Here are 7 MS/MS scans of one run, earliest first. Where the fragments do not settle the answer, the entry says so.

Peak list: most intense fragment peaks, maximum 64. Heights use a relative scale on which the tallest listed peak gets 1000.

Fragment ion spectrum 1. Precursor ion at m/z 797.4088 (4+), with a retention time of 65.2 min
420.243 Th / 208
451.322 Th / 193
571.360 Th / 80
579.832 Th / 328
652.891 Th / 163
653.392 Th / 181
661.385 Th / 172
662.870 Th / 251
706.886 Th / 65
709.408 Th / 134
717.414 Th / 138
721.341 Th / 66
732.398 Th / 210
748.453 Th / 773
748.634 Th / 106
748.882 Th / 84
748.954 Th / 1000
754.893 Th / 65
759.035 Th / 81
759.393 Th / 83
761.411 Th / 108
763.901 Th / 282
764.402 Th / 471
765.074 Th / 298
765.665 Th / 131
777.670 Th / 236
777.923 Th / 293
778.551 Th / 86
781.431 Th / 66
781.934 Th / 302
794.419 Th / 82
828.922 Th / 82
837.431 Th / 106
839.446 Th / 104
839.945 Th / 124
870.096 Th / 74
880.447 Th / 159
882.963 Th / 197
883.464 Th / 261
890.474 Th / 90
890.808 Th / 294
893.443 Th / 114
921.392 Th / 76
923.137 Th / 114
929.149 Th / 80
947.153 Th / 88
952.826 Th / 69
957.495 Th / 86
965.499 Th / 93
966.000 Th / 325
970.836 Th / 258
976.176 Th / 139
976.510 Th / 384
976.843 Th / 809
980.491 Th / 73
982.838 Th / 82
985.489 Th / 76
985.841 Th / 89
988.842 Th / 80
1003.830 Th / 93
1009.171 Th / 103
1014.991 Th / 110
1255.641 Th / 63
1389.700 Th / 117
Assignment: [TMTpro]-DGAIINNRPS[Phospho]SDEEYK[TMTpro]EEK[TMTpro]
Confidence: 95%
Mods: a TMTpro tag on the N-terminus, phosphorylation on S10, a TMTpro tag on K16 and a TMTpro tag on K19 | Theoretical neutral mass: 3185.6063 Da | Explained intensity: 37% | Backbone bonds with an ion: 12 of 18 | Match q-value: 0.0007
Peak annotations:
420.243 Th / 208 b1
451.322 Th / 193 y1
571.360 Th / 80 y4(2+)
579.832 Th / 328 b8(2+)
652.891 Th / 163 y5(2+)
653.392 Th / 181 y5(2+) iso1
661.385 Th / 172 b4
662.870 Th / 251 b10-H3PO4(2+)
706.886 Th / 65 ?
709.408 Th / 134 y3
717.414 Th / 138 y6(2+)
721.341 Th / 66 ?
732.398 Th / 210 ?
748.453 Th / 773 ?
748.634 Th / 106 ?
748.882 Th / 84 ?
748.954 Th / 1000 ?
754.893 Th / 65 ?
759.035 Th / 81 ?
759.393 Th / 83 ?
761.411 Th / 108 ?
763.901 Th / 282 b12-H3PO4(2+)
764.402 Th / 471 b12-H3PO4(2+) iso1
765.074 Th / 298 ?
765.665 Th / 131 ?
777.670 Th / 236 ?
777.923 Th / 293 ?
778.551 Th / 86 ?
781.431 Th / 66 ?
781.934 Th / 302 y7(2+)
794.419 Th / 82 ?
828.922 Th / 82 ?
837.431 Th / 106 ?
839.446 Th / 104 y8(2+)
839.945 Th / 124 y8(2+) iso1
870.096 Th / 74 ?
880.447 Th / 159 y16(3+)
882.963 Th / 197 y9(2+)
883.464 Th / 261 y9(2+) iso1
890.474 Th / 90 ?
890.808 Th / 294 ?
893.443 Th / 114 ?
921.392 Th / 76 ?
923.137 Th / 114 y18(3+)
929.149 Th / 80 ?
947.153 Th / 88 ?
952.826 Th / 69 ?
957.495 Th / 86 ?
965.499 Th / 93 ?
966.000 Th / 325 y11-H3PO4(2+)
970.836 Th / 258 ?
976.176 Th / 139 ?
976.510 Th / 384 ?
976.843 Th / 809 ?
980.491 Th / 73 ?
982.838 Th / 82 ?
985.489 Th / 76 ?
985.841 Th / 89 ?
988.842 Th / 80 ?
1003.830 Th / 93 ?
1009.171 Th / 103 ?
1014.991 Th / 110 y11(2+)
1255.641 Th / 63 ?
1389.700 Th / 117 ?

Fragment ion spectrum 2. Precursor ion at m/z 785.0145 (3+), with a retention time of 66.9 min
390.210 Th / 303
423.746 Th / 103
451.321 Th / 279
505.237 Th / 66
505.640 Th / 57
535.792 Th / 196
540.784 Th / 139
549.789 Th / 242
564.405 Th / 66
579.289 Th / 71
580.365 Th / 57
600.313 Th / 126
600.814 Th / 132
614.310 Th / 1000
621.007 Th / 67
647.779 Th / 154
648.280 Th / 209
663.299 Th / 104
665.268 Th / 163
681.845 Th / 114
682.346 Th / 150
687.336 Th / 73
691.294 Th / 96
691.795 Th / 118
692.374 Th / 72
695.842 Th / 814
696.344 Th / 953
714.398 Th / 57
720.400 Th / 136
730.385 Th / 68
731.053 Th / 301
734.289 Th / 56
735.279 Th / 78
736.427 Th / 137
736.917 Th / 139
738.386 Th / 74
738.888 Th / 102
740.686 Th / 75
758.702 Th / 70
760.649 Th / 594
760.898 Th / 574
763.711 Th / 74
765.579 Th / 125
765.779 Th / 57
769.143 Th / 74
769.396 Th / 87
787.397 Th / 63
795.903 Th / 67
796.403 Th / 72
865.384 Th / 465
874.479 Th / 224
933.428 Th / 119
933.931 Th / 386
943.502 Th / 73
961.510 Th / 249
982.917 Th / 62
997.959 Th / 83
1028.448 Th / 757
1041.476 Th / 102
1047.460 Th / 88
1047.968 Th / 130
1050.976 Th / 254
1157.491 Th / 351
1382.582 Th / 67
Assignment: [TMTpro]-NC[Carbamidomethyl]LS[Phospho]ISHEYISC[Carbamidomethyl]DQSR
Confidence: 99%
Mods: a TMTpro tag on the N-terminus, carbamidomethylation on C2, phosphorylation on S4 and carbamidomethylation on C12 | Theoretical neutral mass: 2352.0200 Da | Explained intensity: 56% | Backbone bonds with an ion: 10 of 15 | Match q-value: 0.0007
Peak annotations:
390.210 Th / 303 y3
423.746 Th / 103 ?
451.321 Th / 279 ?
505.237 Th / 66 y4
505.640 Th / 57 ?
535.792 Th / 196 ?
540.784 Th / 139 ?
549.789 Th / 242 b7-H3PO4(2+)
564.405 Th / 66 ?
579.289 Th / 71 b2
580.365 Th / 57 ?
600.313 Th / 126 ?
600.814 Th / 132 ?
614.310 Th / 1000 b8-H3PO4(2+)
621.007 Th / 67 ?
647.779 Th / 154 y10(2+)
648.280 Th / 209 y10(2+) iso1
663.299 Th / 104 b8(2+)
665.268 Th / 163 y5
681.845 Th / 114 ?
682.346 Th / 150 ?
687.336 Th / 73 ?
691.294 Th / 96 y11(2+)
691.795 Th / 118 y11(2+) iso1
692.374 Th / 72 b3
695.842 Th / 814 b9-H3PO4(2+)
696.344 Th / 953 b9-H3PO4(2+) iso1
714.398 Th / 57 ?
720.400 Th / 136 ?
730.385 Th / 68 ?
731.053 Th / 301 ?
734.289 Th / 56 y6-H2O
735.279 Th / 78 y6-NH3
736.427 Th / 137 ?
736.917 Th / 139 ?
738.386 Th / 74 ?
738.888 Th / 102 ?
740.686 Th / 75 ?
758.702 Th / 70 ?
760.649 Th / 594 ?
760.898 Th / 574 ?
763.711 Th / 74 ?
765.579 Th / 125 ?
765.779 Th / 57 ?
769.143 Th / 74 ?
769.396 Th / 87 ?
787.397 Th / 63 ?
795.903 Th / 67 b11-H3PO4(2+)
796.403 Th / 72 b11-H3PO4(2+) iso1
865.384 Th / 465 y7
874.479 Th / 224 b5-H3PO4
933.428 Th / 119 b13-H3PO4(2+)
933.931 Th / 386 ?
943.502 Th / 73 ?
961.510 Th / 249 b6-H3PO4
982.917 Th / 62 ?
997.959 Th / 83 ?
1028.448 Th / 757 y8
1041.476 Th / 102 b6-H2O
1047.460 Th / 88 ?
1047.968 Th / 130 ?
1050.976 Th / 254 ?
1157.491 Th / 351 y9
1382.582 Th / 67 ?

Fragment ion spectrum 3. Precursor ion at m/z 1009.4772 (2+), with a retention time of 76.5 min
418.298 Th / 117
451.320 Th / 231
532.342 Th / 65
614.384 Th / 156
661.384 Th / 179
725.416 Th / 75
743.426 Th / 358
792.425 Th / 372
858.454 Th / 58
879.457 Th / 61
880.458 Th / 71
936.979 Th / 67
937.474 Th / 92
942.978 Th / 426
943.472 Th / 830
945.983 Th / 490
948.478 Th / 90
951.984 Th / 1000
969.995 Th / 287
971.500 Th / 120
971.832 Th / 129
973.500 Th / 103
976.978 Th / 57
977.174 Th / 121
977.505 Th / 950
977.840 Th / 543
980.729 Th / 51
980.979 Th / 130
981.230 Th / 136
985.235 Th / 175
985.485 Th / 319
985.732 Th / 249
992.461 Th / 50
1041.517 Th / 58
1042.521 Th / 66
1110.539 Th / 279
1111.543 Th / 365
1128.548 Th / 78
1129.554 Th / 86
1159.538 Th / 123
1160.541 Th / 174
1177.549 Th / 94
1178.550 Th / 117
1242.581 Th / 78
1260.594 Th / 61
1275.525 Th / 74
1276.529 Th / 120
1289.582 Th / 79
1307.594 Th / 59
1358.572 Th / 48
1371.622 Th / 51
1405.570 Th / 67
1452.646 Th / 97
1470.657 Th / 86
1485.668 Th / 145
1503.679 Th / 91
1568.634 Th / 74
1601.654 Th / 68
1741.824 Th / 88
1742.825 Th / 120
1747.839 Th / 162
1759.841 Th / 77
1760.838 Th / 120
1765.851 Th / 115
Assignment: [TMTpro]-LNEMSS[Phospho]NDEYK[TMTpro]
Confidence: 98%
Mods: a TMTpro tag on the N-terminus, phosphorylation on S6 and a TMTpro tag on K11 | Theoretical neutral mass: 2016.9361 Da | Explained intensity: 20% | Backbone bonds with an ion: 9 of 10 | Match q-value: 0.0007
Peak annotations:
418.298 Th / 117 b1
451.320 Th / 231 y1
532.342 Th / 65 b2
614.384 Th / 156 y2
661.384 Th / 179 b3
725.416 Th / 75 y3-H2O
743.426 Th / 358 y3
792.425 Th / 372 b4
858.454 Th / 58 y4
879.457 Th / 61 b5
880.458 Th / 71 ?
936.979 Th / 67 ?
937.474 Th / 92 ?
942.978 Th / 426 ?
943.472 Th / 830 ?
945.983 Th / 490 ?
948.478 Th / 90 b6-H3PO4
951.984 Th / 1000 ?
969.995 Th / 287 ?
971.500 Th / 120 ?
971.832 Th / 129 ?
973.500 Th / 103 ?
976.978 Th / 57 ?
977.174 Th / 121 ?
977.505 Th / 950 ?
977.840 Th / 543 ?
980.729 Th / 51 ?
980.979 Th / 130 ?
981.230 Th / 136 ?
985.235 Th / 175 ?
985.485 Th / 319 ?
985.732 Th / 249 ?
992.461 Th / 50 ?
1041.517 Th / 58 y6-H3PO4
1042.521 Th / 66 y6-H3PO4 iso1
1110.539 Th / 279 ?
1111.543 Th / 365 ?
1128.548 Th / 78 y7-H3PO4
1129.554 Th / 86 y7-H3PO4 iso1
1159.538 Th / 123 ?
1160.541 Th / 174 ?
1177.549 Th / 94 b8-H3PO4
1178.550 Th / 117 b8-H3PO4 iso1
1242.581 Th / 78 ?
1260.594 Th / 61 ?
1275.525 Th / 74 b8
1276.529 Th / 120 ?
1289.582 Th / 79 ?
1307.594 Th / 59 ?
1358.572 Th / 48 ?
1371.622 Th / 51 ?
1405.570 Th / 67 ?
1452.646 Th / 97 ?
1470.657 Th / 86 ?
1485.668 Th / 145 ?
1503.679 Th / 91 ?
1568.634 Th / 74 ?
1601.654 Th / 68 ?
1741.824 Th / 88 ?
1742.825 Th / 120 ?
1747.839 Th / 162 ?
1759.841 Th / 77 ?
1760.838 Th / 120 ?
1765.851 Th / 115 ?

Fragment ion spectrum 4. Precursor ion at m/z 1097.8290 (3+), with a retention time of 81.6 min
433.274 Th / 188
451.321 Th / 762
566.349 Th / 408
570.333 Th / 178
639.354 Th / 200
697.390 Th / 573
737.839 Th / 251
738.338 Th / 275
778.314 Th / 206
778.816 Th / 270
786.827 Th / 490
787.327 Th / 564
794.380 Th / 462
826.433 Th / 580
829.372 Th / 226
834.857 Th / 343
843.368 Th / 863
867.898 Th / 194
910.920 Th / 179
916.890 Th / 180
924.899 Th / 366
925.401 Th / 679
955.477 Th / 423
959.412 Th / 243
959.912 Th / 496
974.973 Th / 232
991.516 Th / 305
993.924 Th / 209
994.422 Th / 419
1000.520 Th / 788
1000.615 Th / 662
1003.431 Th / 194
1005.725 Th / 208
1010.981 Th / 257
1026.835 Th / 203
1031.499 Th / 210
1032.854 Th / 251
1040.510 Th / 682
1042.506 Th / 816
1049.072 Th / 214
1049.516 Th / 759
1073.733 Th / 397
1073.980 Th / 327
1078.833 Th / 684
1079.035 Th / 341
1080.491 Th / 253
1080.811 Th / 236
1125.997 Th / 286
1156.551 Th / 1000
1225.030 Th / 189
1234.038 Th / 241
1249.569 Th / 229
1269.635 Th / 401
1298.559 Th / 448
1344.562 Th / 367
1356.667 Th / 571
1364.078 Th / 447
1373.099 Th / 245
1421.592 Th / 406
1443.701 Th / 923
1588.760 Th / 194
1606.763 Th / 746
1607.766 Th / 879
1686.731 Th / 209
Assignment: [TMTpro]-QHS[Phospho]NTYNDNNIYSSLNSEEMDK[TMTpro]
Confidence: 60%
Other contenders: [TMTpro]-QHSNT[Phospho]YNDNNIYSSLNSEEMDK[TMTpro], probability 35%
Peak annotations under the best match:
433.274 Th / 188 b1
451.321 Th / 762 y1
566.349 Th / 408 y2
570.333 Th / 178 b2
639.354 Th / 200 b3-H3PO4
697.390 Th / 573 y3
737.839 Th / 251 b10-H3PO4(2+)
738.338 Th / 275 b10-H3PO4(2+) iso1
778.314 Th / 206 b10-NH3(2+)
778.816 Th / 270 b10-NH3(2+) iso1
786.827 Th / 490 b10(2+)
787.327 Th / 564 b10(2+) iso1
794.380 Th / 462 b11-H3PO4(2+)
826.433 Th / 580 y4
829.372 Th / 226 ?
834.857 Th / 343 b11-NH3(2+)
843.368 Th / 863 b11(2+)
867.898 Th / 194 ?
910.920 Th / 179 ?
916.890 Th / 180 ?
924.899 Th / 366 b12(2+)
925.401 Th / 679 b12(2+) iso1
955.477 Th / 423 y5
959.412 Th / 243 b13-H2O(2+)
959.912 Th / 496 b13-NH3(2+)
974.973 Th / 232 ?
991.516 Th / 305 ?
993.924 Th / 209 ?
994.422 Th / 419 ?
1000.520 Th / 788 ?
1000.615 Th / 662 ?
1003.431 Th / 194 ?
1005.725 Th / 208 ?
1010.981 Th / 257 ?
1026.835 Th / 203 ?
1031.499 Th / 210 ?
1032.854 Th / 251 ?
1040.510 Th / 682 ?
1042.506 Th / 816 y6
1049.072 Th / 214 ?
1049.516 Th / 759 ?
1073.733 Th / 397 ?
1073.980 Th / 327 ?
1078.833 Th / 684 ?
1079.035 Th / 341 ?
1080.491 Th / 253 y16-NH3(2+)
1080.811 Th / 236 ?
1125.997 Th / 286 ?
1156.551 Th / 1000 y7
1225.030 Th / 189 b18-NH3(2+)
1234.038 Th / 241 ?
1249.569 Th / 229 ?
1269.635 Th / 401 y8
1298.559 Th / 448 ?
1344.562 Th / 367 b8
1356.667 Th / 571 y9
1364.078 Th / 447 ?
1373.099 Th / 245 ?
1421.592 Th / 406 y21-NH3(2+)
1443.701 Th / 923 y10
1588.760 Th / 194 y11-H2O
1606.763 Th / 746 y11
1607.766 Th / 879 y11 iso1
1686.731 Th / 209 ?

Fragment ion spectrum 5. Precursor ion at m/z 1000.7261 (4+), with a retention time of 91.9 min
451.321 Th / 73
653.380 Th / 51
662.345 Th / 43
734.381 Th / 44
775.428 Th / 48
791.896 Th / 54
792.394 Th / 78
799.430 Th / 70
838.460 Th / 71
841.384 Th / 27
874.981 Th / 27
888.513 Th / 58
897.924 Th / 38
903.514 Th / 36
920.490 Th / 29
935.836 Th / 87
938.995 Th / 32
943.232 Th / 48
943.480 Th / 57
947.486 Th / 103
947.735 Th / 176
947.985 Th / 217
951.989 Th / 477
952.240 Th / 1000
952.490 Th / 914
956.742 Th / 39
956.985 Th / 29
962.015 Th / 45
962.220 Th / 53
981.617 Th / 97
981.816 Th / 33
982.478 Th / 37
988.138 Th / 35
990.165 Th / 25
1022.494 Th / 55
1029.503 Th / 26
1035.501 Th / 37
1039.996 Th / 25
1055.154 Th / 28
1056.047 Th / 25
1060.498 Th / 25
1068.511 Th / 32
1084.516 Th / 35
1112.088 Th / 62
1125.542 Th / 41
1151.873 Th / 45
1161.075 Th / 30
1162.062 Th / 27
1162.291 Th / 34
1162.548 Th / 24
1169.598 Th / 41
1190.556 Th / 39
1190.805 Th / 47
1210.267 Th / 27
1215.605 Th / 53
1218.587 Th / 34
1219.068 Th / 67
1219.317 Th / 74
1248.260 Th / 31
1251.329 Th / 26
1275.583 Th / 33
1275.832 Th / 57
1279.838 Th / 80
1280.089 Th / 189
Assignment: [TMTpro]-HLEDLERSNS[Phospho]DIYS[Phospho]ESQK[TMTpro]FDNASDK[TMTpro]
Confidence: 30%
Other contenders: [TMTpro]-HLEDLERS[Phospho]NSDIYS[Phospho]ESQK[TMTpro]FDNASDK[TMTpro], probability 20%; [TMTpro]-HLEDLERSNS[Phospho]DIYSES[Phospho]QK[TMTpro]FDNASDK[TMTpro], probability 15%; [TMTpro]-HLEDLERS[Phospho]NSDIYSES[Phospho]QK[TMTpro]FDNASDK[TMTpro], probability 10%
Peak annotations under the best match:
451.321 Th / 73 y1
653.380 Th / 51 y3
662.345 Th / 43 ?
734.381 Th / 44 b10-H3PO4(2+)
775.428 Th / 48 ?
791.896 Th / 54 b11-H3PO4(2+)
792.394 Th / 78 b11-H3PO4(2+) iso1
799.430 Th / 70 b4
838.460 Th / 71 y5
841.384 Th / 27 ?
874.981 Th / 27 ?
888.513 Th / 58 ?
897.924 Th / 38 ?
903.514 Th / 36 ?
920.490 Th / 29 ?
935.836 Th / 87 ?
938.995 Th / 32 y11(2+)
943.232 Th / 48 ?
943.480 Th / 57 ?
947.486 Th / 103 ?
947.735 Th / 176 ?
947.985 Th / 217 ?
951.989 Th / 477 ?
952.240 Th / 1000 ?
952.490 Th / 914 ?
956.742 Th / 39 ?
956.985 Th / 29 ?
962.015 Th / 45 ?
962.220 Th / 53 ?
981.617 Th / 97 ?
981.816 Th / 33 ?
982.478 Th / 37 ?
988.138 Th / 35 ?
990.165 Th / 25 ?
1022.494 Th / 55 y12(2+)
1029.503 Th / 26 ?
1035.501 Th / 37 ?
1039.996 Th / 25 ?
1055.154 Th / 28 ?
1056.047 Th / 25 ?
1060.498 Th / 25 ?
1068.511 Th / 32 ?
1084.516 Th / 35 ?
1112.088 Th / 62 ?
1125.542 Th / 41 ?
1151.873 Th / 45 ?
1161.075 Th / 30 ?
1162.062 Th / 27 ?
1162.291 Th / 34 ?
1162.548 Th / 24 ?
1169.598 Th / 41 ?
1190.556 Th / 39 ?
1190.805 Th / 47 ?
1210.267 Th / 27 ?
1215.605 Th / 53 ?
1218.587 Th / 34 ?
1219.068 Th / 67 ?
1219.317 Th / 74 ?
1248.260 Th / 31 ?
1251.329 Th / 26 ?
1275.583 Th / 33 ?
1275.832 Th / 57 ?
1279.838 Th / 80 ?
1280.089 Th / 189 ?

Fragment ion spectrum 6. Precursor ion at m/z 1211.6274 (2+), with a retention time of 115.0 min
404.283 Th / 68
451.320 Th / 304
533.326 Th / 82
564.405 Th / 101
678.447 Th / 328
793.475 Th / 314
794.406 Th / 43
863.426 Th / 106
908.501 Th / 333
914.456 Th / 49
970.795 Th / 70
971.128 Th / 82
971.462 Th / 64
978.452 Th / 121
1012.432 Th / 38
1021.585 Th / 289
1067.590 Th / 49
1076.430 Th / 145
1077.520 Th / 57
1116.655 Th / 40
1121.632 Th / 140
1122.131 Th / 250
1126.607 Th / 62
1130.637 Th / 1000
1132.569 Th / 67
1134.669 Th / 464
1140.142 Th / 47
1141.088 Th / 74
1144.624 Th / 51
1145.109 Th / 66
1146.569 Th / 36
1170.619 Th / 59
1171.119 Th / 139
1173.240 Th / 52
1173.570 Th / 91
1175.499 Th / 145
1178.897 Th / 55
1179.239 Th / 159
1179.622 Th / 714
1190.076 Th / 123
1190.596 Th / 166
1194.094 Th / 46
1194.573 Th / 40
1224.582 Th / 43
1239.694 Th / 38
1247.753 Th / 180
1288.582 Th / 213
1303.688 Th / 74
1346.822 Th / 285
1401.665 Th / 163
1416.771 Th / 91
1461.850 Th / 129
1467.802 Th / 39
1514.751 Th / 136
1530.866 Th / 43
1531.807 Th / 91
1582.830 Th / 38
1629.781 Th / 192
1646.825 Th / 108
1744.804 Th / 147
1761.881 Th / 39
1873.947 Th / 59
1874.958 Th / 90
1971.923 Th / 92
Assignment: [TMTpro]-VEM[Oxidation]NS[Phospho]DVILLDDNIK[TMTpro]
Confidence: 99%
Mods: a TMTpro tag on the N-terminus, oxidation on M3, phosphorylation on S5 and a TMTpro tag on K15 | Theoretical neutral mass: 2421.2359 Da | Explained intensity: 66% | Backbone bonds with an ion: 13 of 14 | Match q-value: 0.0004
Peak annotations:
404.283 Th / 68 b1
451.320 Th / 304 y1
533.326 Th / 82 b2
564.405 Th / 101 y2
678.447 Th / 328 y3
793.475 Th / 314 y4
794.406 Th / 43 b4
863.426 Th / 106 b5-H3PO4
908.501 Th / 333 y5
914.456 Th / 49 ?
970.795 Th / 70 ?
971.128 Th / 82 ?
971.462 Th / 64 ?
978.452 Th / 121 b6-H3PO4
1012.432 Th / 38 b6-CH4SO
1021.585 Th / 289 y6
1067.590 Th / 49 ?
1076.430 Th / 145 b6
1077.520 Th / 57 b7-H3PO4
1116.655 Th / 40 y7-H2O
1121.632 Th / 140 ?
1122.131 Th / 250 ?
1126.607 Th / 62 ?
1130.637 Th / 1000 ?
1132.569 Th / 67 ?
1134.669 Th / 464 y7
1140.142 Th / 47 ?
1141.088 Th / 74 ?
1144.624 Th / 51 ?
1145.109 Th / 66 ?
1146.569 Th / 36 ?
1170.619 Th / 59 ?
1171.119 Th / 139 ?
1173.240 Th / 52 ?
1173.570 Th / 91 ?
1175.499 Th / 145 b7
1178.897 Th / 55 ?
1179.239 Th / 159 ?
1179.622 Th / 714 precursor-CH4SO(2+)
1190.076 Th / 123 ?
1190.596 Th / 166 b8-H3PO4
1194.094 Th / 46 ?
1194.573 Th / 40 ?
1224.582 Th / 43 b8-CH4SO
1239.694 Th / 38 ?
1247.753 Th / 180 y8
1288.582 Th / 213 b8
1303.688 Th / 74 b9-H3PO4
1346.822 Th / 285 y9
1401.665 Th / 163 b9
1416.771 Th / 91 b10-H3PO4
1461.850 Th / 129 y10
1467.802 Th / 39 ?
1514.751 Th / 136 b10
1530.866 Th / 43 y11-H3PO4
1531.807 Th / 91 b11-H3PO4
1582.830 Th / 38 ?
1629.781 Th / 192 b11
1646.825 Th / 108 b12-H3PO4
1744.804 Th / 147 b12
1761.881 Th / 39 ?
1873.947 Th / 59 b14-H3PO4
1874.958 Th / 90 b14-H3PO4 iso1
1971.923 Th / 92 b14

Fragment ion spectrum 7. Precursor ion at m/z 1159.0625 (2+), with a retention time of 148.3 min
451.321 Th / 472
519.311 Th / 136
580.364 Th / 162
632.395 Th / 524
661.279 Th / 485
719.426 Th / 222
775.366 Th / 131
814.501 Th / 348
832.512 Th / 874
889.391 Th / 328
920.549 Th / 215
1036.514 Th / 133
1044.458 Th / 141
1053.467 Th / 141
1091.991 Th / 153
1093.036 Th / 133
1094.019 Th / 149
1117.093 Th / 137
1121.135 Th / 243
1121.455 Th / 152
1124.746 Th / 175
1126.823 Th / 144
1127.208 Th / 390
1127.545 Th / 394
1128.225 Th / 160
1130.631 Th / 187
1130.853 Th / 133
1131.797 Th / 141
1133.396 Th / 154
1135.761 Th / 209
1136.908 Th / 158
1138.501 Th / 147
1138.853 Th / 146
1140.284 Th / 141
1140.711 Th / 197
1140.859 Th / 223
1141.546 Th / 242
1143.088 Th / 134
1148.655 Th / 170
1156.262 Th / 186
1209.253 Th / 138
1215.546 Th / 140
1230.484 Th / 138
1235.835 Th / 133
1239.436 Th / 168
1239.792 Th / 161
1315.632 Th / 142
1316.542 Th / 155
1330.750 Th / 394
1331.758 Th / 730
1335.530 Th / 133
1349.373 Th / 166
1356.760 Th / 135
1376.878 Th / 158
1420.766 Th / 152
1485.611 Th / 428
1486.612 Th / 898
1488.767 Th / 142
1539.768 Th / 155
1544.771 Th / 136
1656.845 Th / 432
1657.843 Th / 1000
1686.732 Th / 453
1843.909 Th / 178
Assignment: [TMTpro]-DVISISTQS[Phospho]IDIDANNDL
Confidence: 35%
Other contenders: [TMTpro]-DVISIS[Phospho]TQSIDIDANNDL, probability 35%; [TMTpro]-DVISIST[Phospho]QSIDIDANNDL, probability 20%
Peak annotations under the best match:
451.321 Th / 472 ?
519.311 Th / 136 b2
580.364 Th / 162 ?
632.395 Th / 524 b3
661.279 Th / 485 y6
719.426 Th / 222 b4
775.366 Th / 131 ?
814.501 Th / 348 b5-H2O
832.512 Th / 874 b5
889.391 Th / 328 y8
920.549 Th / 215 ?
1036.514 Th / 133 ?
1044.458 Th / 141 ?
1053.467 Th / 141 ?
1091.991 Th / 153 ?
1093.036 Th / 133 ?
1094.019 Th / 149 ?
1117.093 Th / 137 ?
1121.135 Th / 243 ?
1121.455 Th / 152 ?
1124.746 Th / 175 ?
1126.823 Th / 144 ?
1127.208 Th / 390 ?
1127.545 Th / 394 ?
1128.225 Th / 160 ?
1130.631 Th / 187 b8-H2O
1130.853 Th / 133 ?
1131.797 Th / 141 ?
1133.396 Th / 154 ?
1135.761 Th / 209 ?
1136.908 Th / 158 ?
1138.501 Th / 147 ?
1138.853 Th / 146 ?
1140.284 Th / 141 ?
1140.711 Th / 197 ?
1140.859 Th / 223 ?
1141.546 Th / 242 ?
1143.088 Th / 134 ?
1148.655 Th / 170 b8
1156.262 Th / 186 ?
1209.253 Th / 138 ?
1215.546 Th / 140 ?
1230.484 Th / 138 ?
1235.835 Th / 133 ?
1239.436 Th / 168 ?
1239.792 Th / 161 ?
1315.632 Th / 142 ?
1316.542 Th / 155 ?
1330.750 Th / 394 b10-H3PO4
1331.758 Th / 730 ?
1335.530 Th / 133 ?
1349.373 Th / 166 ?
1356.760 Th / 135 ?
1376.878 Th / 158 ?
1420.766 Th / 152 ?
1485.611 Th / 428 y13
1486.612 Th / 898 ?
1488.767 Th / 142 ?
1539.768 Th / 155 ?
1544.771 Th / 136 ?
1656.845 Th / 432 b12
1657.843 Th / 1000 ?
1686.732 Th / 453 ?
1843.909 Th / 178 ?

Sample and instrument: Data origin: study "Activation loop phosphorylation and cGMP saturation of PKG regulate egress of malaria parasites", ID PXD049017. The sample derives from Plasmodium falciparum 3D7. The study examines how stimulation loop phosphorylation (T695) and cGMP binding regulate the Plasmodium falciparum cGMP-dependent protein kinase PKG during egress. Schizonts from a PKG-GFP control line and rapamycin-treated T695A and T695E mutant lines were synchronised with compound 2, released for 15 minutes, and profiled by TMTpro 18-plex phosphoproteomics. All conditions are mixed in each run. Conditions of this sample: strain: 3D7; material: schizonts; treatment: compound 2 for 2 h then washout for 15 min; extract: phosphopeptides (SMOAC TiO2 and Fe-NTA), high pH reversed-phase fraction; tmt mix: PKG-GFP control, pkg T695A and pkg T695E lines (rapamycin treated), 3 biological x 2 technical replicates; fraction: 4. Digestion enzyme: trypsin. MS/MS on Orbitrap Eclipse, fragmentation by CID.